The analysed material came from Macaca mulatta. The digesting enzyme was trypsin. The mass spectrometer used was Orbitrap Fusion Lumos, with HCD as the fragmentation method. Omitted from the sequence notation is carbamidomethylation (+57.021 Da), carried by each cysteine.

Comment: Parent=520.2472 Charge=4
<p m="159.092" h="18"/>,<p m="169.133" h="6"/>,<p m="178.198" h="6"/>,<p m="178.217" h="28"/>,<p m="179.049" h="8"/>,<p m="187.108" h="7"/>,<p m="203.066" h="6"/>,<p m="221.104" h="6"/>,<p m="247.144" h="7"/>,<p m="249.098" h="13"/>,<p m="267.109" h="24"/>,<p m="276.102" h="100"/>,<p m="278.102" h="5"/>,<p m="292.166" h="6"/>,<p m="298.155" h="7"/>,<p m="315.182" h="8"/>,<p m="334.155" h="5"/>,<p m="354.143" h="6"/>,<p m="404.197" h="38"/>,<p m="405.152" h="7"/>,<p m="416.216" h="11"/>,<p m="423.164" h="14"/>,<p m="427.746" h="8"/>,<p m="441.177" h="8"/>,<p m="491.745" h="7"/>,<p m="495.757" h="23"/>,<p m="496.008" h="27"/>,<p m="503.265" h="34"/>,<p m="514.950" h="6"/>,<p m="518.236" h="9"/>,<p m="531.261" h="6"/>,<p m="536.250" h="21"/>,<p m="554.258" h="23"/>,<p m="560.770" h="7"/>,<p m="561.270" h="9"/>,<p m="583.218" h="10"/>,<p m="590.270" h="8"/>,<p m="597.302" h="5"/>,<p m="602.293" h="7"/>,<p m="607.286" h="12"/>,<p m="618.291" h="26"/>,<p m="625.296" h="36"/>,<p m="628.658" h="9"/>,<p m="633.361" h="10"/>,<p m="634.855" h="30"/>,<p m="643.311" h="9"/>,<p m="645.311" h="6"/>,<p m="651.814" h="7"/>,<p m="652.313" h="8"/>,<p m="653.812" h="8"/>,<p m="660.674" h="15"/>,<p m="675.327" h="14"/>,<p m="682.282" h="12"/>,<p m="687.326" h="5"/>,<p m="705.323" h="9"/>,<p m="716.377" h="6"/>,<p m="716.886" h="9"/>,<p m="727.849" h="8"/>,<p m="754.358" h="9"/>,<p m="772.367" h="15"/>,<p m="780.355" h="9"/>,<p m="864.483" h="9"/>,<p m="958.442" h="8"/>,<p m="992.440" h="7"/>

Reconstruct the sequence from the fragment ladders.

A precursor at m/z 520.2472 with charge 4+ means a neutral mass of 2076.960 Da.

y series | from C-terminus | start H2O + H+ (19.018):
y1 179.049: +160.031 = C(+57.02)
y2 276.102: +97.053 = P
y3 404.197: +128.095 = K
y4 503.265: +99.068 = V
y5 618.291: +115.026 = D
y6 705.323: +87.032 = S
y(n) 992.440: +287.117 = a gap (could be T + W, in either order)
From the last y ion to the intact peptide (MH+): 1085.53 = a gap of unknown composition

With a proton (1.007) as the starting point, the b ladder from the N-terminus reads:
b2 267.109: +266.102 = a gap (could be E + H, in either order)
b3 354.143: +87.034 = S
b4 441.177: +87.034 = S
b5 554.258: +113.081 = L/I
b6 625.296: +71.038 = A
b7 772.367: +147.071 = F
b8 958.442: +186.075 = W

Given the precursor mass, the b ion at 958.442 and the y ion at 992.440 break bonds that are 128.09 apart: K

That gives {266.102}SSLAFWK{287.117}SDVKPC; these steps do not settle the rest. Read L as L or I.

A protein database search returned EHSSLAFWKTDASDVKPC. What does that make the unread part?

Gap 266.102 -> EH (266.102)
Gap 287.117 -> TDA (287.112)
Peptide mass: 2076.957 Da (calculated).

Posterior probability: 99%
Identified fragments:
- 159.092: imm(W)
- 179.049: y1
- 203.066: int(SD)
- 249.098: b2-18
- 267.109: b2
- 276.102: y2
- 315.182: int(WK)
- 334.155: int(FW)
- 354.143: b3
- 404.197: y3
- 416.216: int(KTDA)
- 423.164: b4-18
- 441.177: b4
- 503.265: y4
- 531.261: int(WKTD)
- 536.250: b5-18
- 554.258: b5
- 560.770: y10(2+)
- 561.270: y10(2+) isotope
- 597.302: a6
- 607.286: b6-18
- 618.291: y5
- 625.296: b6
- 651.814: b11(2+)
- 652.313: b11(2+) isotope
- 653.812: y11(2+)
- 687.326: b12(2+)
- 705.323: y6
- 754.358: b7-18
- 772.367: b7
- 958.442: b8
- 992.440: y9